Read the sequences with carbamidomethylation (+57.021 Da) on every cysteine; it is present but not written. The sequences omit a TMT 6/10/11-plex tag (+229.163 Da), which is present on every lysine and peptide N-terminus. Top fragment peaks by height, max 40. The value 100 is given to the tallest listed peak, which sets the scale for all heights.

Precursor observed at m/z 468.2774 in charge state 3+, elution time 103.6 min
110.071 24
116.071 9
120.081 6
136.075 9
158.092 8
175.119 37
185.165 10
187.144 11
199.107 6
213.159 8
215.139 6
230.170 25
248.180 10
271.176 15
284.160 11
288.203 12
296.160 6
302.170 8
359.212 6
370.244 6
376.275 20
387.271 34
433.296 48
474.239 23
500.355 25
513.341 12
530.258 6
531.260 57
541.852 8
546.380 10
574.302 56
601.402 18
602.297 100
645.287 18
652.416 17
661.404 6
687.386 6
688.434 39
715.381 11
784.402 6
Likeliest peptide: EDGAISTIVLR
Est. probability: 0.90
Calculated mass: 1401.8030 Da
Error: +5.2 ppm
Matched peaks: y1-17 = 158.092; y1 = 175.119; internal-IV-28 = 185.165; internal-TI-28 = 187.144; internal-IV = 213.159; internal-TI = 215.139; whole tag = 230.170; y2-17 = 271.176; internal-IST-18 = 284.160; y2 = 288.203; internal-IST = 302.170; b1 = 359.212; y3-17 = 370.244; y3 = 387.271; b2 = 474.239; y4 = 500.355; b3 = 531.260; a4 = 574.302; y5 = 601.402; b4 = 602.297; a5 = 687.386; y6 = 688.434; b5 = 715.381; b6-18 = 784.402

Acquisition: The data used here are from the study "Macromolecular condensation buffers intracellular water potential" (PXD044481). The sample comes from Mus musculus. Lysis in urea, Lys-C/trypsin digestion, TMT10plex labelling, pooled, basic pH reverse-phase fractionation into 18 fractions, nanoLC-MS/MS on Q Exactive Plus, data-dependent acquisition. The sample: material: primary lung fibroblasts; tmt channels: control, hypoosmotic, hyperosmotic, low temperature, high temperature (duplicates) mixed in one run. For digestion, trypsin was used. MS2 fragmentation method: HCD.